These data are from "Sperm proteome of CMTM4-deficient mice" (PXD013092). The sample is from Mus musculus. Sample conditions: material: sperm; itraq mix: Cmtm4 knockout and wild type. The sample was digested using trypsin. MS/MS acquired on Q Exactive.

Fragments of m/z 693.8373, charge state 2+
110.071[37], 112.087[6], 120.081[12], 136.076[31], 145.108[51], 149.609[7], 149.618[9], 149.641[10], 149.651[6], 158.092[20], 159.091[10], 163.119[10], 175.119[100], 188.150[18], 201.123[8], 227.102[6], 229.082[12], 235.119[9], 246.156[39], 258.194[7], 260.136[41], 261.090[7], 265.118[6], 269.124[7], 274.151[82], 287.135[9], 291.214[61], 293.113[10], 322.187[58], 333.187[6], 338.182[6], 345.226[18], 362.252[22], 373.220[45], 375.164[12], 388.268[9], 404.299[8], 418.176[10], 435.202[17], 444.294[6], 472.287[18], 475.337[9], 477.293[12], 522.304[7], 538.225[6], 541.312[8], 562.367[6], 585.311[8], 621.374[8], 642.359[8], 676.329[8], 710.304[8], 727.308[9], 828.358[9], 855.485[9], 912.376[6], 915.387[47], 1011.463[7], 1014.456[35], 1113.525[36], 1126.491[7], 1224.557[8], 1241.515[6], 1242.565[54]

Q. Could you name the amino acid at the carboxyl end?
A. R = arginine.

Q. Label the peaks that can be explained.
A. 175.119 is y_1; 435.202 is y_3; 727.308 is y_5; 828.358 is y_6; 915.387 is y_7; 1014.456 is y_8; 1113.525 is y_9; 274.151 is b_1; 373.220 is b_2; 472.287 is b_3; 158.092 is y_1-NH3; 287.135 is y_2-NH3; 418.176 is y_3-NH3; 541.312 is b_4-H2O; 642.359 is b_5-H2O; 246.156 is a_1; 345.226 is a_2; 444.294 is a_3; 261.090 is int. EM; 265.118 is int. TY; 293.113 is int. YE; 112.087 is immonium R-NH3; 136.076 is immonium Y; 145.108 is tag ion

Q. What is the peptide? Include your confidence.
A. {"(itraq4)-EVVSTYEMER": "secure, 99%"}

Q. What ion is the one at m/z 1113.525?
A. The peak at m/z 1113.525 comes from y_9, that is, the last 9 residues (VVSTYEMER), charge 1+.

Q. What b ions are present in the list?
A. b1, b2 and b3.